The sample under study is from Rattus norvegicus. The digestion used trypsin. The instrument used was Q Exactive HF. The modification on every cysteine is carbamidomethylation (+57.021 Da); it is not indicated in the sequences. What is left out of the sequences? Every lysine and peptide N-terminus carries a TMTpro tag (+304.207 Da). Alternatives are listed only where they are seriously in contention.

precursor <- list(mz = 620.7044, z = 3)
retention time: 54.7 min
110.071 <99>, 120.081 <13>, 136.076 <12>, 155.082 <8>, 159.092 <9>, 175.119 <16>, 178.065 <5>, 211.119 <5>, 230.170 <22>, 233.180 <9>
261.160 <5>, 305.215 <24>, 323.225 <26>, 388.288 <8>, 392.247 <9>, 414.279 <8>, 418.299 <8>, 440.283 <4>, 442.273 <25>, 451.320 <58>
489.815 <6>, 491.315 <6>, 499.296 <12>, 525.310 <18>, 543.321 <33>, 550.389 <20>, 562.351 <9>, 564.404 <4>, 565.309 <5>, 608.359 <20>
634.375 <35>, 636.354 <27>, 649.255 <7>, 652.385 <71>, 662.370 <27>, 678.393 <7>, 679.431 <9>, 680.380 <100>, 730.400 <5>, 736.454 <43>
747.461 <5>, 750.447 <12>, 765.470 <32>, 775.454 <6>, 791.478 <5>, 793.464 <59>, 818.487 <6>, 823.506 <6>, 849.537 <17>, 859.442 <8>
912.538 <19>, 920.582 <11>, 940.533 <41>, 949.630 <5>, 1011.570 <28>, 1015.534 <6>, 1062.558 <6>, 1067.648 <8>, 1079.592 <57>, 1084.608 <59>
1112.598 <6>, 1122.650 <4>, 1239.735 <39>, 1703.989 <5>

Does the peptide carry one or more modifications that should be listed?
No modifications to list.

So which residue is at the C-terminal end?
Residue: lysine (K).

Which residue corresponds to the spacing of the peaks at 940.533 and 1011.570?
gap=71.037; residue=alanine (A); residue mass=71.037

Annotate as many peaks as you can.
imm. H 110.071
imm. F 120.081
int(LF) 261.160
intact tag 305.215
a1+ 414.279
b1+ 442.273
y1+ 451.320
b2-H2O+ 525.310
b2+ 543.321
y2+ 550.389
a3+ 652.385
b3-H2O+ 662.370
y3+ 679.431
b3+ 680.380
y4+ 736.454
a4+ 765.470
b4-H2O+ 775.454
b4+ 793.464
y5+ 849.537
a5+ 912.538
y6+ 920.582
b5+ 940.533
b6+ 1011.570
y7+ 1067.648

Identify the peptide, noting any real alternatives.
HTHLFALGEVK
Match confidence: firm, 99%

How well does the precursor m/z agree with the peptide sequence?
Calc. m/z 620.7044, error 0.0 ppm.

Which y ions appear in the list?
y1, y2, y3, y4, y5, y6 and y7.

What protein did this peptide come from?
Kininogen-1 (Kng1, P08934), residues 173 to 183; it is shared, with other genes numbering 3.

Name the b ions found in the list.
b1, b2, b3, b4, b5 and b6.